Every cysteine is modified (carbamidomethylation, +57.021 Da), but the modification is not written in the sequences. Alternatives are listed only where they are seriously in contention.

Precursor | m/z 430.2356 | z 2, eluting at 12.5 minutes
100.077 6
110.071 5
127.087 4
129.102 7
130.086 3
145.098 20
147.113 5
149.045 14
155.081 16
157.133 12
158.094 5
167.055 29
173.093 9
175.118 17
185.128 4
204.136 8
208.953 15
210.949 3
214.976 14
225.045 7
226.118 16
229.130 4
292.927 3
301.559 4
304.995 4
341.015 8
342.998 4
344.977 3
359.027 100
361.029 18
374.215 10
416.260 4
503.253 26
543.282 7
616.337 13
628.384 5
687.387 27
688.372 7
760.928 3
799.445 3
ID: ATAIEQAR
Posterior probability: 99%
Formula: C35H62N12O13
Calculated monoisotopic mass: 858.4559 Da
Share of listed intensity explained: 35%
Backbone bonds with an ion: 5 of 7
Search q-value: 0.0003
Neutral mass: 858.457 Da
Residues whose order the peaks leave open: A1-T2, Q6-A7
What each peak is: 145.098: a2; 155.081: b2-H2O; 158.094: y1-NH3; 173.093: b2; 175.118: y1; 226.118: b3-H2O; 229.130: y2-NH3; 374.215: y3; 503.253: y4; 616.337: y5; 687.387: y6

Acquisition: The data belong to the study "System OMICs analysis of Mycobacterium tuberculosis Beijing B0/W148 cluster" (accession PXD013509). Source organism: Mycobacterium tuberculosis. Cells grown statically in Middlebrook 7H9 with OADC, bead-beating lysis, SDS/DTT, 1D SDS-PAGE, in-gel trypsin digestion (fractionated or total load), C18 cleanup; nano-LC C18 with Q Exactive HF, data-dependent top-25 HCD. Recorded for this sample: material: cells; medium: Middlebrook 7H9 with OADC; extract: whole-cell lysate, in-gel trypsin digest. The peptides come from proteins digested with trypsin.